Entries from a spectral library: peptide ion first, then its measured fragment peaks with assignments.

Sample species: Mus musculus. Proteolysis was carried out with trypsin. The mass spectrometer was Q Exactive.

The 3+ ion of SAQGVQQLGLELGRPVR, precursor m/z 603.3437
* (86.096 2%) "immonium L/I"
* (129.102 3%)
* (131.081 2%) "a2"
* (159.076 1%) "b2"
* (173.129 2%)
* (175.119 3%) "y1"
* (187.107 2%)
* (201.123 2%)
* (213.160 1%)
* (226.128 2%)
* (240.122 3%)
* (285.156 2%) "int(QGV)"
* (334.161 1%)
* (341.163 2%)
* (344.155 2%) "b4"
* (349.227 2%) "y6²⁺"
* (371.240 4%) "y3"
* (373.171 1%)
* (396.186 1%)
* (472.241 2%)
* (498.801 15%) "y9²⁺"
* (544.650 10%)
* (555.344 16%) "y10²⁺"
* (567.338 5%) "y5-NH3"
* (576.327 2%)
* (610.365 3%) "y11-H2O²⁺"
* (610.859 8%) "y11-NH3²⁺"
* (613.440 2%)
* (619.374 21%) "y11²⁺"
* (650.396 2%)
* (659.352 2%)
* (665.881 9%)
* (669.350 2%)
* (674.397 9%) "y12-H2O²⁺"
* (674.891 28%) "y12-NH3²⁺"
* (680.421 6%) "y6-NH3"
* (683.402 48%) "y12²⁺"
* (687.364 2%)
* (688.381 2%)
* (697.450 3%) "y6"
* (732.938 18%) "y13²⁺"
* (749.467 4%)
* (752.933 5%) "y14-NH3²⁺"
* (761.447 100%) "y14²⁺"
* (795.382 2%)
* (807.948 2%)
* (808.452 3%) "b16-H2O²⁺"
* (809.460 9%) "y7-NH3"
* (816.965 32%) "y15-NH3²⁺"
* (825.475 24%) "y15²⁺"
* (825.479 3%)
* (843.469 4%)
* (908.462 2%)
* (936.569 2%)
* (955.590 2%)
* (963.557 4%)
* (979.571 20%) "y9-NH3"
* (996.595 8%) "y9"
* (1069.639 6%)
* (1092.653 10%) "y10-NH3"
* (1109.678 2%) "y10"
* (1151.656 2%)
* (1220.707 4%) "y11-NH3"
* (1348.762 3%) "y12-NH3"
How sure: 0.99

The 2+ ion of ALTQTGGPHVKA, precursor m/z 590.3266
* (84.082 4%) "immonium K-NH3"
* (86.096 5%) "immonium L/I"
* (101.071 1%) "immonium Q"
* (110.072 2%) "immonium H"
* (119.081 2%)
* (129.102 10%)
* (147.113 2%)
* (157.133 13%) "a2"
* (175.119 3%)
* (185.129 7%) "b2"
* (195.078 2%)
* (199.180 5%)
* (201.123 3%) "y2-NH3"
* (212.102 4%) "int(GGP)"
* (215.139 1%) "int(LT)"
* (216.098 4%) "int(TGG)"
* (217.081 2%)
* (218.150 7%) "y2"
* (228.173 1%) "int(VK)"
* (230.113 9%) "int(TQ)"
* (235.120 2%) "int(PH)"
* (240.135 2%)
* (258.146 2%)
* (268.168 2%) "b3-H2O"
* (276.163 1%)
* (286.176 2%) "b3"
* (303.052 2%)
* (314.210 3%)
* (317.219 3%) "y3"
* (329.184 3%)
* (331.161 2%) "int(TQT)"
* (343.654 2%)
* (358.210 3%)
* (376.929 2%)
* (420.230 3%)
* (439.236 3%) "y9-NH3²⁺"
* (448.231 16%)
* (450.206 4%)
* (467.459 3%)
* (521.283 13%)
* (549.276 24%)
* (551.334 6%) "y5"
* (561.239 8%)
* (608.354 9%) "y6"
* (665.371 32%) "y7"
* (679.314 12%)
* (703.329 8%)
* (750.391 8%)
* (766.419 100%) "y8"
* (877.444 12%) "y9-NH3"
* (995.520 27%) "y10"
How sure: 0.99